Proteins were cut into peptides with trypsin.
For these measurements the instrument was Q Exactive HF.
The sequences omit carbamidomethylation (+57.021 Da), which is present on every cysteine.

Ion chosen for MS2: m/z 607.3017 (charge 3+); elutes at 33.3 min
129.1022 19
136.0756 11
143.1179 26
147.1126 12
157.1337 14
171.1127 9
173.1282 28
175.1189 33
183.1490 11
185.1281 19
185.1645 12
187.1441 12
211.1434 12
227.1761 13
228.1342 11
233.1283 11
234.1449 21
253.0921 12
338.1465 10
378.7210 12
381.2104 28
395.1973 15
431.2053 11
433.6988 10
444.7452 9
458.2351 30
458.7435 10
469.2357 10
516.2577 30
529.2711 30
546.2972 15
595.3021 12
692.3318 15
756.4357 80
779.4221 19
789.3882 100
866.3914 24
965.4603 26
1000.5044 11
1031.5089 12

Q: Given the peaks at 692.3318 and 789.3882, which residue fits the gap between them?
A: A difference of 97.0564 is observed; it matches proline (P), residue mass 97.0528.

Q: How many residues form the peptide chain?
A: A total of 17 residues.

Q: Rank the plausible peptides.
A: GLGMHVIAHDPYAPADR (prob. 99%)

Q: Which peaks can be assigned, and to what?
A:
* 789.3882 = y7
* 175.1189 = y1
* 529.2711 = y5
* 516.2577 = b10^2
* 458.2351 = y4
* 381.2104 = b8-18^2
* 143.1179 = a2
* 185.1281 = int. IA
* 779.4221 = b8
* 692.3318 = y6
* 395.1973 = y7^2
* 157.1337 = int. IA-28
* 595.3021 = b6
* 253.0921 = int. HD
* 1031.5089 = b10
* 136.0756 = immonium Y
* 228.1342 = b3
* 458.7435 = b9^2
* 171.1127 = b2

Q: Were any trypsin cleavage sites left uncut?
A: None.

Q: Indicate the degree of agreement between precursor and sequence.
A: Calculation gives m/z 607.3018, hence an error of -0.1 ppm.

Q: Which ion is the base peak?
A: Peak m/z 789.3882 -> y7: the last 7 residues (PYAPADR), charge 1+.